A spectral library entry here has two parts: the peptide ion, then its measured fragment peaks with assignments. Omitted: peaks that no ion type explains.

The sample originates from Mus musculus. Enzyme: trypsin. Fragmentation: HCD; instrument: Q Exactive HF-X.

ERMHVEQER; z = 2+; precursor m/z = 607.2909
#1 m/z:110.072, relInt:0.327, annotation:imm. H
#2 m/z:175.119, relInt:0.805, annotation:y1
#3 m/z:269.125, relInt:0.199, annotation:b2-NH3
#4 m/z:286.152, relInt:0.167, annotation:b2
#5 m/z:399.197, relInt:0.083, annotation:y6++
#6 m/z:432.223, relInt:0.192, annotation:y3
#7 m/z:455.716, relInt:0.069, annotation:b7++
#8 m/z:542.769, relInt:0.545, annotation:y8++
#9 m/z:598.287, relInt:0.568, annotation:p-H2O++
#10 m/z:598.780, relInt:1.000, annotation:p-NH3++
#11 m/z:653.320, relInt:0.083, annotation:b5
#12 m/z:660.339, relInt:0.140, annotation:y5
#13 m/z:782.366, relInt:0.167, annotation:b6
#14 m/z:797.383, relInt:0.130, annotation:y6
#15 m/z:928.431, relInt:0.229, annotation:y7
#16 m/z:1039.465, relInt:0.143, annotation:b8
Est. probability: 0.99